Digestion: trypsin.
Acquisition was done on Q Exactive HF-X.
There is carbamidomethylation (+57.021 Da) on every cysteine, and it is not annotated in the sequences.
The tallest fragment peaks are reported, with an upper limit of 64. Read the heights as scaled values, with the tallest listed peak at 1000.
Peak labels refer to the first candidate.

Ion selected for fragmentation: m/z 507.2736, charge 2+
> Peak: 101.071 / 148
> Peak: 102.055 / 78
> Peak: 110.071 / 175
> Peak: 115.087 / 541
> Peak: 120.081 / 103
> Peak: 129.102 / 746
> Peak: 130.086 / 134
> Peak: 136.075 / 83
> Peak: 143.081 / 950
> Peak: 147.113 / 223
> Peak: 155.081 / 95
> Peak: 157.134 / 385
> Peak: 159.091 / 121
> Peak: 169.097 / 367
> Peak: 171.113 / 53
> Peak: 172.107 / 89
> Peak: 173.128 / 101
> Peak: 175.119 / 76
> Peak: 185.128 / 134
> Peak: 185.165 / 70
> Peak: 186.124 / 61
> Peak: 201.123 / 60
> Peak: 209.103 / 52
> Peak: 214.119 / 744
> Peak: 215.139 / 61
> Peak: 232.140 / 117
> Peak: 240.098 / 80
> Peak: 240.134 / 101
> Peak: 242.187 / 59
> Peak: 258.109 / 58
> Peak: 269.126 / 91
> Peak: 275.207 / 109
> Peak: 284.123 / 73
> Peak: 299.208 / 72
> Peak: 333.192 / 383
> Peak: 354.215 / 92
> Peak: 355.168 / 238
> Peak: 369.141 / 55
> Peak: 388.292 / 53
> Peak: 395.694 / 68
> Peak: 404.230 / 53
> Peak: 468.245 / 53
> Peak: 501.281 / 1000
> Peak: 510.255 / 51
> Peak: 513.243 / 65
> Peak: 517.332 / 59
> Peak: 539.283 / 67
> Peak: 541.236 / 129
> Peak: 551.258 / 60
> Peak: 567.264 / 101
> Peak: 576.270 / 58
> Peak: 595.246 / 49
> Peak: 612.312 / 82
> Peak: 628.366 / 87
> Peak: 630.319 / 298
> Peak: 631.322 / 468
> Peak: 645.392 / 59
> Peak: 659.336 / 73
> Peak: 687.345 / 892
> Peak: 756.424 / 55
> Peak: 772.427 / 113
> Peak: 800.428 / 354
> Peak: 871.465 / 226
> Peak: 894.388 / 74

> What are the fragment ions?
147.113 y1 +K, 333.192 y2 +W, 404.230 y3 +A, 501.281 y4 +P, 630.319 y5 +E, 687.345 y6 +G, 800.428 y7 +L, 871.465 y8 +A, 143.081 b2 +AA, 214.119 b3 +A, 129.102 y1-H2O, 130.086 y1-NH3, 612.312 y5-H2O, 115.087 a2, 186.124 a3, 157.134 internal AL-CO, 169.097 internal PA, 171.113 internal LG, 185.128 internal AL, 284.123 internal GEP, 102.055 imm E, 159.091 imm W

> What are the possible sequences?
AAALGEPAWK
P(correct): 0.99
Next best: -

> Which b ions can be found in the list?
b2 and b3.